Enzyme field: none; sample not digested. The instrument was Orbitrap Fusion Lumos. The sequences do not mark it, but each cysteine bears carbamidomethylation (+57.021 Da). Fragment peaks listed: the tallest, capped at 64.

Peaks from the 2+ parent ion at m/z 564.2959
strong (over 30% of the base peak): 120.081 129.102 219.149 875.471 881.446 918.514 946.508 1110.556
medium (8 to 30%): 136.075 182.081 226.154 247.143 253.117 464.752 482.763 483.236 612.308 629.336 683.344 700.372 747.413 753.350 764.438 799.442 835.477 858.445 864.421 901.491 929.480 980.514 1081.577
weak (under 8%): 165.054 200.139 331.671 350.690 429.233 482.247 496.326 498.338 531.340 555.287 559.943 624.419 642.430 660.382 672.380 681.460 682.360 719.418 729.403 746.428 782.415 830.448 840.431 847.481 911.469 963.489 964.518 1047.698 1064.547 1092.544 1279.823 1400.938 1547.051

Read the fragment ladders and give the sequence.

For the precursor at m/z 564.2959 in charge state 2+, the neutral mass is 1126.577 Da.

y ions, from the C-terminus, starting at water plus a proton (19.018):
y1 182.081: +163.063 = Y
y2 253.117: +71.036 = A
y(n) 753.350: +500.233 = unidentified residues
y(n) 881.446: +128.096 = K
y(n) 980.514: +99.068 = V
Last y ion to whole peptide (MH+): 147.07 = F

Starting from a proton (1.007), the b series reads from the N-terminus:
b2 247.143: +246.136 = tentatively F + V, order unknown
b4 531.340: +284.197 = tentatively K + R, order unknown
b5 660.382: +129.042 = E
b6 747.413: +87.031 = S
b7 875.471: +128.058 = Q
b8 946.508: +71.037 = A
Last b -> MH+ - H2O (whole peptide): 163.07 = Y

The complement of y 753.350 lies 156.10 from b 531.340: R

The matching sequence is FVKRESQAY, which has a calculated mass of 1126.577 Da.

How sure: 99%
Marked peaks: Imm-F = 120.08 | Imm-Y = 136.08 | y1 = 182.08 | a2 = 219.15 | b2 = 247.14 | y2 = 253.12 | b7-H2O 2+ = 429.23 | b8-H2O 2+ = 464.75 | y8-NH3 2+ = 482.25 | b4 = 531.34 | precursor-H2O 2+ = 555.29 | b5 = 660.38 | a6 = 719.42 | b6-H2O = 729.40 | b6 = 747.41 | y6 = 753.35 | a7 = 847.48 | b7-NH3 = 858.45 | y7-NH3 = 864.42 | b7 = 875.47 | y7 = 881.45 | a8 = 918.51 | b8-NH3 = 929.48 | b8 = 946.51 | y8-NH3 = 963.49 | y8 = 980.51